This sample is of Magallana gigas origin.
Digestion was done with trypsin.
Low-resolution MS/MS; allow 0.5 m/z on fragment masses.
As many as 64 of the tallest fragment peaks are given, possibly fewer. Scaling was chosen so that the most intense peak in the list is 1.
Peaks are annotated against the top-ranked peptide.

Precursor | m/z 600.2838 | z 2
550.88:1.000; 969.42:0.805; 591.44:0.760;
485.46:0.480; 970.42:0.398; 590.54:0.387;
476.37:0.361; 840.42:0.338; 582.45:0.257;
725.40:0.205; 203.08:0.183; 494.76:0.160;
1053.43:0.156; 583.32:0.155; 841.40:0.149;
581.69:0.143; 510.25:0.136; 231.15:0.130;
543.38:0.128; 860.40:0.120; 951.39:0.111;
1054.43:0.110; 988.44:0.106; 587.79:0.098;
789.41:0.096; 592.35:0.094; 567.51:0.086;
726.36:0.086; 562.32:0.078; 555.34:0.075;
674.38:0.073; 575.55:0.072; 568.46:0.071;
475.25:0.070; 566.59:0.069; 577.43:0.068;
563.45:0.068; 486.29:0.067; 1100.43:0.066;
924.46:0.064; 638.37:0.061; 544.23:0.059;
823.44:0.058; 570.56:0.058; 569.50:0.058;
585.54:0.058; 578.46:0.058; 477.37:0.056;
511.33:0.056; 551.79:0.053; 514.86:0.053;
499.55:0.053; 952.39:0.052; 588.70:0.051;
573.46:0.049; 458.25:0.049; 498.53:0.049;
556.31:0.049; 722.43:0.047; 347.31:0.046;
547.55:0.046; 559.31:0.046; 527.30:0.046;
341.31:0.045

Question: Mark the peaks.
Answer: y3 at 347.31; y4 at 510.25; y5 at 638.37; y6 at 725.40; y7 at 840.42; y8 at 969.42; y8²⁺ at 485.46; y9 at 1100.43; y9²⁺ at 550.88; b2 at 231.15; b4 at 475.25; b5 at 562.32; b8 at 924.46; b9 at 1053.43; y7-NH3 at 823.44; y8-H2O at 951.39; y8-H2O²⁺ at 476.37; a2 at 203.08; parent-H2O²⁺ at 591.44; y4 13C at 511.33; y6 13C at 726.36; y7 13C at 841.40; y8 13C at 970.42; b9 13C at 1054.43

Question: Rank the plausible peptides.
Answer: VMEDSKYAEK, probability 0.99

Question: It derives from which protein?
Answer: CUB domain-containing protein (CGI_10018548, K1QZK9), residues 193 to 202.

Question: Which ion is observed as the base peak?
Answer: m/z 550.88 is identified as y9²⁺, representing the last 9 residues (MEDSKYAEK), charge 2+.